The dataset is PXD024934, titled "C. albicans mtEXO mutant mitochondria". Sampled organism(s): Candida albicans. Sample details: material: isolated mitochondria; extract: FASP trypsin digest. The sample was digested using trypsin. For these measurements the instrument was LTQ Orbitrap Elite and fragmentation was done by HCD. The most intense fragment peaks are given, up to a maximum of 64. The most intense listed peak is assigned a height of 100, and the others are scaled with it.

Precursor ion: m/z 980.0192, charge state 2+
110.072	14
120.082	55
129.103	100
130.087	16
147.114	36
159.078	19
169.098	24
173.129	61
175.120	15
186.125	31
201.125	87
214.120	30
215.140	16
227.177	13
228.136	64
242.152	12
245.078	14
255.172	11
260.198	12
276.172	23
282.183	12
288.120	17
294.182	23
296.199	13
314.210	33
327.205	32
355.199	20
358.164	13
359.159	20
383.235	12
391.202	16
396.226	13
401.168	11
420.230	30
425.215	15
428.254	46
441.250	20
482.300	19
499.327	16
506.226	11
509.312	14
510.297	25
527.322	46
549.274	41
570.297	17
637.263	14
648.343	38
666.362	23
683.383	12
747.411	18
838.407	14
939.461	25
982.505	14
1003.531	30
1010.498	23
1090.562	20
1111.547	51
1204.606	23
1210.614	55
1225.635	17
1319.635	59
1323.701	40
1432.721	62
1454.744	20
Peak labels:
129.10: y1-H2O
201.13: b2
228.14: LN internal
1432.72: y13
173.13: a2
1319.64: y12
428.25: b4
527.32: b5
549.27: y4
648.34: y5
147.11: y1
314.21: b3
327.21: LNV internal
186.13: NV-CO internal
420.23: y3
1003.53: y9
214.12: NV internal
510.30: b5-NH3
1204.61: y11
1090.56: y10
747.41: y6
130.09: y1-NH3
499.33: a5
509.31: b5-H2O
296.20: b3-H2O
227.18: LL internal
260.20: y2
Call: SLLNVIDNSGAQVVEC(+57.02)IK (prob. 0.99)
Formula: C83H143N23O29S
Bond coverage: 14 of 17
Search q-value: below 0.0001
Source protein: Large ribosomal subunit protein uL14m (CAALFM_C500130CA, A0A1D8PMU5)
Position in protein: 6-23
Species: Candida albicans
Measured neutral mass: 1958.024 Da
Another precursor seems to contribute: FKDEIVNQADIIEFFK [z=2] - b2 276.17, y2 294.18, b3 391.20, y3 441.25, y4 570.30, y5 683.38, y11 1323.70